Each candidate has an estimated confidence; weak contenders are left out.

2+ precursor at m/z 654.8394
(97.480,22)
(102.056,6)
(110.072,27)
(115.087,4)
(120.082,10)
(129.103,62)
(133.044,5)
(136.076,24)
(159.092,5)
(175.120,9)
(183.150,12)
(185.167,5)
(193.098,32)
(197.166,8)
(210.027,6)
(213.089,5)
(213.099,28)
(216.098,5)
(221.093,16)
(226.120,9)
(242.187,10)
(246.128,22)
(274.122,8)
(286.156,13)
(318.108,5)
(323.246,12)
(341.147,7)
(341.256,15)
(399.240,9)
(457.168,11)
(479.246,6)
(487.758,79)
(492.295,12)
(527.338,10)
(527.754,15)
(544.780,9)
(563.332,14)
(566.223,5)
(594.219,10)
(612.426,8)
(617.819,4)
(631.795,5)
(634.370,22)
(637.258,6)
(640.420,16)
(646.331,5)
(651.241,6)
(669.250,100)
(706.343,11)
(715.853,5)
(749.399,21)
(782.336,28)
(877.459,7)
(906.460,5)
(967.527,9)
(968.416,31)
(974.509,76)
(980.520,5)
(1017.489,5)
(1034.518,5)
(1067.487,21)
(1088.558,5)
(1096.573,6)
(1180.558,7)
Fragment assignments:
102.056: E immonium
110.072: H immonium
159.092: W immonium
213.099: y2
242.187: b2
323.246: b3-H2O
341.256: b3
399.240: internal-LVW
457.168: y4
527.338: b4
594.219: internal-PDDEH
612.426: a5
640.420: b5
651.241: y6-H2O
669.250: y6
782.336: y7
967.527: b8
968.416: y8
1067.487: y9
1096.573: b9
1180.558: y10
Best match: KLVWIPDDEHG (firm, 99%)
Monoisotopic mass: 1307.6510 Da | Explained intensity: 38% | Backbone bonds with an ion: 8 of 10 | Cleavage: one end was not made by the enzyme

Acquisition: Sample conditions: organism: Montipora capitata; material: skeletal matrix; treatment: non-bleached. Protease used: trypsin. The fragmentation method was HCD, and the measurements were made on Q Exactive.